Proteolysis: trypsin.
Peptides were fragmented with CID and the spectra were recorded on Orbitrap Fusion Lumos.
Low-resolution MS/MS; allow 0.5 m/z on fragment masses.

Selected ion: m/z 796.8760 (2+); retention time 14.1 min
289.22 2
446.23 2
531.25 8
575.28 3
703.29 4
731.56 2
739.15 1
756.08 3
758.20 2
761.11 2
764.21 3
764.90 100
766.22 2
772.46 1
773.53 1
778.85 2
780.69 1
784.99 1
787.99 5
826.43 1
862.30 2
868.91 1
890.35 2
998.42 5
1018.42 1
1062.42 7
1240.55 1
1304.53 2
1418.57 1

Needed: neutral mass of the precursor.
Applying (m/z − 1.00728) × 2 yields 1591.737 Da.

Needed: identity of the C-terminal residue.
Arginine, written R.

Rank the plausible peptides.
[TMT6plex]-SEEQPM[Oxidation]DLENR
Confidence in the match: very strong
Also possible: none close

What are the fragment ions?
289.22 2 ?
446.23 2 b2
531.25 8 y4
575.28 3 b3
703.29 4 b4
731.56 2 ?
739.15 1 ?
756.08 3 ?
758.20 2 ?
761.11 2 ?
764.21 3 ?
764.90 100 ?
766.22 2 ?
772.46 1 ?
773.53 1 ?
778.85 2 ?
780.69 1 ?
784.99 1 ?
787.99 5 p-18^2
826.43 1 ?
862.30 2 ?
868.91 1 ?
890.35 2 ?
998.42 5 ?
1018.42 1 ?
1062.42 7 b7
1240.55 1 ?
1304.53 2 b9
1418.57 1 b10

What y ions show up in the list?
y4.